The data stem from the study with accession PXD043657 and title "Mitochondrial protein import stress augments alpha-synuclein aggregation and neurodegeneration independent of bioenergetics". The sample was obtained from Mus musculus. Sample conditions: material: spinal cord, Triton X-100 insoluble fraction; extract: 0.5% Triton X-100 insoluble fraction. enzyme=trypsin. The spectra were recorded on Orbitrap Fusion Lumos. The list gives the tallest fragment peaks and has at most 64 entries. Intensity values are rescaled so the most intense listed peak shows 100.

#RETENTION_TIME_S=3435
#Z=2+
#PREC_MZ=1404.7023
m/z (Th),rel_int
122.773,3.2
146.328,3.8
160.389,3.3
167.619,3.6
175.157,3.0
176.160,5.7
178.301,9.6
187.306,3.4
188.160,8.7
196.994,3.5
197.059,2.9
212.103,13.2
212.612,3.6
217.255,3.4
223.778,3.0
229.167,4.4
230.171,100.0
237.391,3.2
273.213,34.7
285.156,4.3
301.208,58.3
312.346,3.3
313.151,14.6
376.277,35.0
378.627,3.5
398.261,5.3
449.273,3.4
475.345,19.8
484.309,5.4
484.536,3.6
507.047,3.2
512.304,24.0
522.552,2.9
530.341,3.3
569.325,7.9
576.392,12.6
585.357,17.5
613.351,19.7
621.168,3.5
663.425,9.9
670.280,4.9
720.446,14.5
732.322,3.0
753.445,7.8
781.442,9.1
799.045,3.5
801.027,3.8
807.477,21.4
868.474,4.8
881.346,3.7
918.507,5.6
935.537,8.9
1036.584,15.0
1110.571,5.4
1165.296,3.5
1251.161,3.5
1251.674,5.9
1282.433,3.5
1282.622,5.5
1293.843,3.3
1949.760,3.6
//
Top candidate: [+229.1629]-APNTPASGANGDGSMSQTQSGSTVK[+229.1629]
Match confidence: 0.99
Modifications: a TMT 6/10/11-plex tag on the N-terminus and a TMT 6/10/11-plex tag on K25
Formula: C108[13C]8H192N32[15N]2O44S
Theoretical neutral mass: 2807.3761 Da
Precursor mass error: +4.9 ppm
Intensity explained: 77%
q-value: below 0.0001
Interpreted peaks: internal PN at 212.10; cleaved tag at 230.17; a1+ at 273.21; b1+ at 301.21; internal PNT at 313.15; y1+ at 376.28; b2+ at 398.26; y2+ at 475.35; a3+ at 484.31; b3+ at 512.30; y3+ at 576.39; a4+ at 585.36; b4+ at 613.35; y4+ at 663.43; y5+ at 720.45; a6+ at 753.45; b6+ at 781.44; y6+ at 807.48; b7+ at 868.47; y7-NH3+ at 918.51; y7+ at 935.54; y8+ at 1036.58; b10+ at 1110.57; y10+ at 1251.67; b12+ at 1282.62